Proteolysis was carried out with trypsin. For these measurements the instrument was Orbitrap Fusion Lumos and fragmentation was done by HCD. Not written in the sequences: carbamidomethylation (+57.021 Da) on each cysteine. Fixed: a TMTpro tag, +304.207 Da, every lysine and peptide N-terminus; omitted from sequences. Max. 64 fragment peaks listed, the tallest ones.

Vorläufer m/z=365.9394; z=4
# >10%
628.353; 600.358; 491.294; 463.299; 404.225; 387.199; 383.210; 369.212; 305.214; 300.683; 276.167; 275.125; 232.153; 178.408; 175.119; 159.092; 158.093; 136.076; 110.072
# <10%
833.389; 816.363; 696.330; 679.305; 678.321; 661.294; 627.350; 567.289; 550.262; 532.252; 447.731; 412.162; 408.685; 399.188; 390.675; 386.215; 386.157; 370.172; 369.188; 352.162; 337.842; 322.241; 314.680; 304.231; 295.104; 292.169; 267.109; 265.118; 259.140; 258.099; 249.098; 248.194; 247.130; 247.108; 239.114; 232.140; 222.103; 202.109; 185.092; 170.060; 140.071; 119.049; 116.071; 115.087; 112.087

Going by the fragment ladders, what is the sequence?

The precursor has m/z 365.9394 and charge 4+, which gives a neutral mass of 1459.728 Da.

Starting from water plus a proton (19.018), the y series reads from the C-terminus:
y1 175.119: +156.101 = R
y2 276.167: +101.048 = T
y3 404.225: +128.058 = Q
y4 567.289: +163.064 = Y
y5 696.330: +129.041 = E
y6 833.389: +137.059 = H
From: last y ion; to: whole peptide (MH+); difference: 627.35 = maybe H + W, after taking off the terminal +304.21; order not shown

Take a proton (1.007) as the start and read the b series from the N-terminus:
b1 491.294: +490.287 = W with the terminal +304.21
b2 628.353: +137.059 = H

Answer: the peptide is WHHEYQTR, with calculated mass 1459.728 Da.

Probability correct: 99%
Interpreted peaks: {"110.072": "immonium H", "112.087": "immonium R-NH3", "136.076": "immonium Y", "158.093": "y(1)-NH3", "159.092": "immonium W", "175.119": "y(1)", "239.114": "int. HE-CO", "247.130": "int. HH-CO", "249.098": "int. HE-H2O", "259.140": "y(2)-NH3", "267.109": "int. HE", "275.125": "int. HH", "276.167": "y(2)", "305.214": "tag ion", "314.680": "b(2)²⁺", "383.210": "b(3)²⁺", "386.215": "y(3)-H2O", "387.199": "y(3)-NH3", "404.225": "y(3)", "408.685": "y(6)-NH3²⁺", "447.731": "b(4)²⁺", "463.299": "a(1)", "491.294": "b(1)", "550.262": "y(4)-NH3", "567.289": "y(4)", "600.358": "a(2)", "628.353": "b(2)", "678.321": "y(5)-H2O", "679.305": "y(5)-NH3", "696.330": "y(5)", "816.363": "y(6)-NH3", "833.389": "y(6)"}